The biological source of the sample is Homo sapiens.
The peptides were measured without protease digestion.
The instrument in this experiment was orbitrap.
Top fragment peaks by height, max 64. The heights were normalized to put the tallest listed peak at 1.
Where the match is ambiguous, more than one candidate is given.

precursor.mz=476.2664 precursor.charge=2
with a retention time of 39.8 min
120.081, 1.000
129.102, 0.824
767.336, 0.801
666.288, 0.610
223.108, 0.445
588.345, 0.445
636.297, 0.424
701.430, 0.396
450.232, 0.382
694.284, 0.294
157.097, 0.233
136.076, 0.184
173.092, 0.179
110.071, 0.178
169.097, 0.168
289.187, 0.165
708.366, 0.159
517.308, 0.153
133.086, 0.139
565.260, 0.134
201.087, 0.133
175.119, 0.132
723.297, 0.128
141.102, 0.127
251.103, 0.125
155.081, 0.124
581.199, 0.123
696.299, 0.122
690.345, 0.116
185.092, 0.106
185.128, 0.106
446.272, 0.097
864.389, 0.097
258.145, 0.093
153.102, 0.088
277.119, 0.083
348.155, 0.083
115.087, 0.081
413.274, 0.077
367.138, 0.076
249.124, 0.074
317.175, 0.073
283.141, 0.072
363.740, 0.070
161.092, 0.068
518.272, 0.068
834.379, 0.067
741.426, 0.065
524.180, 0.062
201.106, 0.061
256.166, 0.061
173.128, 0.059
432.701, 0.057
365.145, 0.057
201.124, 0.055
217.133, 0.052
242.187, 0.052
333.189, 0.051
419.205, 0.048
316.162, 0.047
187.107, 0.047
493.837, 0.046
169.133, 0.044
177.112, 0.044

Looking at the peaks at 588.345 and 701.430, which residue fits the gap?
The separation is 113.085, consistent with leucine or isoleucine (L/I) at residue mass 113.084.

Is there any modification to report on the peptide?
The answer is no.

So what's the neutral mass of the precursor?
950.518 Da, where the mass equals 2 times (m/z − 1.00728).

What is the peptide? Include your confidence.
SYIAAISAR, confident

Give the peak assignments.
ion	m/z
y1	175.119
y3	333.189
y4	446.272
y5	517.308
y6	588.345
y7	701.430
b2	251.103
y3-NH3	316.162
a2	223.108
Imm-Y	136.076